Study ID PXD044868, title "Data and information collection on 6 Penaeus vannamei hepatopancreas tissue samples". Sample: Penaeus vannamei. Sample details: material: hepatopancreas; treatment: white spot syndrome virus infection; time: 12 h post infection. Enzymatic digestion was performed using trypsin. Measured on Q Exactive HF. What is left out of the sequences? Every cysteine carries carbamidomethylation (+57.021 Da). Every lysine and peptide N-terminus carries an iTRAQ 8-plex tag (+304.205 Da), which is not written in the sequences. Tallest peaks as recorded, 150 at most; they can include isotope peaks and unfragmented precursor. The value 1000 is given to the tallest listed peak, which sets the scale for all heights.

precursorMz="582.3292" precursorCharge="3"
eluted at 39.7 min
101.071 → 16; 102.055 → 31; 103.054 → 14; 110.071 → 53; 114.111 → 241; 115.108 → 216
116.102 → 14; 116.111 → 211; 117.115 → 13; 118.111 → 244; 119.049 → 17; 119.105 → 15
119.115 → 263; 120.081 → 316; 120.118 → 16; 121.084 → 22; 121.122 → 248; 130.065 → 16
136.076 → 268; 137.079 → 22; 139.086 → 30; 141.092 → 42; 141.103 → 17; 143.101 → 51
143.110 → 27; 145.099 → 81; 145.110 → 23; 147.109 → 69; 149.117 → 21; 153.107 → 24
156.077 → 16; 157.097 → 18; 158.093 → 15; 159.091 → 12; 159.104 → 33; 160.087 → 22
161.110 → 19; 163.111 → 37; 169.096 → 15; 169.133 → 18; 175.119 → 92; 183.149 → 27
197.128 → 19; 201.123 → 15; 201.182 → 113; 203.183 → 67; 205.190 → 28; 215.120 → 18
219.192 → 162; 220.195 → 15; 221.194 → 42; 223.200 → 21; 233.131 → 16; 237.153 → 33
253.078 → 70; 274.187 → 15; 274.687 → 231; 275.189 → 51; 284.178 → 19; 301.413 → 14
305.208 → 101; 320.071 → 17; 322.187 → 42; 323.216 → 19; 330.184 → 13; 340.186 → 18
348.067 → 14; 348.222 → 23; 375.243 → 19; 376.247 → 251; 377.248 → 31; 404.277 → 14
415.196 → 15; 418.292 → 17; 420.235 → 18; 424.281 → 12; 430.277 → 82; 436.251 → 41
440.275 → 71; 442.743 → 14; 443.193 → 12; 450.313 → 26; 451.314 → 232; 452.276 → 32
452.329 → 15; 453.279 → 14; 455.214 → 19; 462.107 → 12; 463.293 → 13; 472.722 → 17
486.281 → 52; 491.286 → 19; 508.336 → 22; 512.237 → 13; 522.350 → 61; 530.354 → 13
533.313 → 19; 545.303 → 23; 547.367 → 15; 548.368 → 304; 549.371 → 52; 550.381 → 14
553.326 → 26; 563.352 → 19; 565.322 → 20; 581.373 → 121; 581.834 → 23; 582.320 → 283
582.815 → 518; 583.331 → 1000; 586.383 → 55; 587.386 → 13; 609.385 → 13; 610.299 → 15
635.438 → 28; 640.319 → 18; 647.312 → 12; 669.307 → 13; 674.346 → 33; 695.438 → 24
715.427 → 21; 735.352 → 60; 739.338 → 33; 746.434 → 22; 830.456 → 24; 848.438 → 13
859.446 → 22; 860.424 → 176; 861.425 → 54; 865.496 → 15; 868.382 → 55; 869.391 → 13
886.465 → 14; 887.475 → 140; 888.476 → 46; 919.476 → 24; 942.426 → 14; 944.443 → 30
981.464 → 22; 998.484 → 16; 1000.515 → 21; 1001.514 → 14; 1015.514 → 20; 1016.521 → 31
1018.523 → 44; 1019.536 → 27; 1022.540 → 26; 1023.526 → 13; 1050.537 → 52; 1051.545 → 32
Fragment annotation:
102.055 imm. E
114.111 reporter ion
115.108 reporter ion
116.102 reporter ion
116.111 reporter ion
117.115 reporter ion
118.111 reporter ion
119.105 reporter ion
119.115 reporter ion
120.118 reporter ion
121.122 reporter ion
136.076 imm. Y
137.079 imm. Y isotope
274.687 y2^2
275.189 y2^2 isotope
340.186 internal PIE
348.222 y3^2
376.247 b1
377.248 b1 isotope
451.314 y1
455.214 internal PIED
512.237 internal PIEDG
548.368 y2
549.371 y2 isotope
586.383 b3
587.386 b3 isotope
695.438 y3
715.427 b4
830.456 b5
887.475 b6
888.476 b6 isotope
1022.540 a7
1050.537 b7
1051.545 b7 isotope
Rank 1: APIEDGYFPK [near certain, 99%]
Molecular formula: C68[13C]14H125N17[15N]2O22 | Calculated monoisotopic mass: 1743.9657 Da | Measured neutral mass: 1743.966 Da